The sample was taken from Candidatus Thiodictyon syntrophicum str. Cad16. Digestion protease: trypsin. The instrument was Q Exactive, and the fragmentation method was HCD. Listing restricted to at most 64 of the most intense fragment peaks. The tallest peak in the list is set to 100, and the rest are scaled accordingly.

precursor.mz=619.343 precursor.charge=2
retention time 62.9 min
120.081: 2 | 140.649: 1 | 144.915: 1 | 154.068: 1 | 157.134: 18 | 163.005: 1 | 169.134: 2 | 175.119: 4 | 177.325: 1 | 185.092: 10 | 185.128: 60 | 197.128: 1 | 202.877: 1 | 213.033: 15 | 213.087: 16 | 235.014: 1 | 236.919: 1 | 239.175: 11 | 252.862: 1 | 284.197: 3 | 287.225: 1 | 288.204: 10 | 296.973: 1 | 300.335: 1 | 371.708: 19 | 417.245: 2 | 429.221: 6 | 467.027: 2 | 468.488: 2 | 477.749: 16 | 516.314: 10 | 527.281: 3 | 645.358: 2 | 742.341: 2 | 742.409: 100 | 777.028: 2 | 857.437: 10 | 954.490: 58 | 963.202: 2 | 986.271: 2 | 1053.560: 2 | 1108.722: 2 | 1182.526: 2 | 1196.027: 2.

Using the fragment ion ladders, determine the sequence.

The 2+ precursor at m/z 619.343 corresponds to a neutral mass of 1236.671 Da.

y series, C-terminal end first, starting from the mass of water plus a proton (19.018):
y1 175.119: +156.101 = R
y2 288.204: +113.085 = L/I
y3 417.245: +129.041 = E
y4 516.314: +99.069 = V
y5 645.358: +129.044 = E
y6 742.409: +97.051 = P
y7 857.437: +115.028 = D
y8 954.490: +97.053 = P
y9 1053.560: +99.070 = V
Intact peptide (MH+) less the final y ion: 184.12 = a gap consistent with A + L/I

b series from the N-terminal end, starting value H+ (1.007):
b2 185.128: +184.121 = a gap consistent with A + L/I
b3 284.197: +99.069 = V

Result: [184.121]VPDPEVELR, incomplete where a mass is shown. L stands for leucine or isoleucine, which have the same mass.

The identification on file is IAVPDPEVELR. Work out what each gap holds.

Gap 184.121 -> IA (184.121)
Calculated mass 1236.671 Da; observed 1236.671 Da.

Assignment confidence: 99%
Matched peaks: 742.409 = y6, 185.128 = b2, 954.490 = y8, 371.708 = y6 2+, 157.134 = a2, 213.087 = int(PD), 477.749 = y8 2+, 516.314 = y4, 288.204 = y2, 185.092 = int(PD-CO), 857.437 = y7, 429.221 = y7 2+, 175.119 = y1, 284.197 = b3, 527.281 = y9 2+, 417.245 = y3, 645.358 = y5, 1053.560 = y9, 169.134 = int(VP-CO), 197.128 = int(VP)